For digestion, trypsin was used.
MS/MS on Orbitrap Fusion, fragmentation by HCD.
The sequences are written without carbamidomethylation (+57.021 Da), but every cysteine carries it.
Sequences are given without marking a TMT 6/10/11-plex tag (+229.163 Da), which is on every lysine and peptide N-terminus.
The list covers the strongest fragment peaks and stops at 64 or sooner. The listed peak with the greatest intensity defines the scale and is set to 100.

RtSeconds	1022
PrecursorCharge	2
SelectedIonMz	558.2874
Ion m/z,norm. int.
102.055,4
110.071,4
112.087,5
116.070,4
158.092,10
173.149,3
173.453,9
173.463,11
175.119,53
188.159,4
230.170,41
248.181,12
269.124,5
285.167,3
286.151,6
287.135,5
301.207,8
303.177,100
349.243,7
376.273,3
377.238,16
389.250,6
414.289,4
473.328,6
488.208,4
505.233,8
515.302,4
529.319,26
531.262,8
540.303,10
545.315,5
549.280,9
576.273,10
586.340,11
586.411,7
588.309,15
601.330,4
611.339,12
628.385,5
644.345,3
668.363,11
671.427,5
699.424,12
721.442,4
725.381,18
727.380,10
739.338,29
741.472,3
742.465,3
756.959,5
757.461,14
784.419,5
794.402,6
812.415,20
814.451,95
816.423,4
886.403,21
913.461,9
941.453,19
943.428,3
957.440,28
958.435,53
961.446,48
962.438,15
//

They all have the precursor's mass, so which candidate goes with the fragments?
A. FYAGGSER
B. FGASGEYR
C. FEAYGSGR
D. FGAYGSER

Best fit: A

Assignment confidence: 99%
Peak identities:
| m/z | ion |
|---|---|
| 102.055 | imm E |
| 112.087 | imm R-NH3 |
| 158.092 | y1-NH3 |
| 175.119 | y1 |
| 230.170 | whole tag |
| 286.151 | y2-H2O |
| 287.135 | y2-NH3 |
| 349.243 | a1 |
| 377.238 | b1 |
| 488.208 | y5-NH3 |
| 505.233 | y5 |
| 540.303 | b2 |
| 549.280 | parent-H2O^2 |
| 576.273 | y6 |
| 611.339 | b3 |
| 668.363 | b4 |
| 725.381 | b5 |
| 739.338 | y7 |
| 784.419 | a6 |
| 794.402 | b6-H2O |
| 812.415 | b6 |
| 913.461 | a7 |
| 941.453 | b7 |